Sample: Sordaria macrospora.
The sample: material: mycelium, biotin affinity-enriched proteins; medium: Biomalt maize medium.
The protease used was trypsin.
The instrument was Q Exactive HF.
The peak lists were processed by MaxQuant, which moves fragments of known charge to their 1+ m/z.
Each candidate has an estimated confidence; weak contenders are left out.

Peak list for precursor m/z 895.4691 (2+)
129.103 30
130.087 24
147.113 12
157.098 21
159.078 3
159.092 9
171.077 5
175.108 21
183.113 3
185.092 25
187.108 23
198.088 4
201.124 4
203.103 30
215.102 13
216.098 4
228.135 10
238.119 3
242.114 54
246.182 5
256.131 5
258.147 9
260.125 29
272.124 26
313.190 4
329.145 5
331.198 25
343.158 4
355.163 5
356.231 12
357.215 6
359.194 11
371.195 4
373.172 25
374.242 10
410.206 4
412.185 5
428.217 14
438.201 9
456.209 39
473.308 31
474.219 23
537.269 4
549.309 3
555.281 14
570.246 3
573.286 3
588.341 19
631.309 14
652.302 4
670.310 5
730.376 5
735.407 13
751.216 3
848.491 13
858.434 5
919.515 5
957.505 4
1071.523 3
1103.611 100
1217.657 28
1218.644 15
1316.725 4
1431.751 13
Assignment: TTGVDVNPSALFDVQVK
Probability correct: 99%
Modified residues: none
Elemental formula: C79H128N20O27
Calculated mass: 1788.9258 Da
Precursor error: -1.2 ppm
Protein match: Alpha-1,4 glucan phosphorylase (SMACR_09126, A0A8S8ZGG3)
Location: 604-620
Protein's organism: Sordaria macrospora
Measured neutral mass: 1788.924 Da
Annotated peaks: y1-H2O 129.10; y1-NH3 130.09; y1 147.11; internal GV 157.10; internal TG 159.08; a2 175.11; b2-H2O 185.09; internal VD-CO 187.11; b2 203.10; internal VD 215.10; internal VQ 228.14; internal PSA-H2O 238.12; b3-H2O 242.11; y2 246.18; internal PSA 256.13; internal TGV 258.15; b3 260.13; internal GVD 272.12; internal DVN 329.15; a4 331.20; y3-H2O 356.23; y3-NH3 357.22; b4 359.19; internal GVDV 371.20; internal TGVD 373.17; y3 374.24; internal VDVN 428.22; b5-H2O 456.21; y4 473.31; b5 474.22; b6-H2O 555.28; b6 573.29; y5 588.34; internal PSALFD 631.31; b7-NH3 670.31; y6 735.41; y7 848.49; y10 1103.61; y11 1217.66; y12 1316.73; y13 1431.75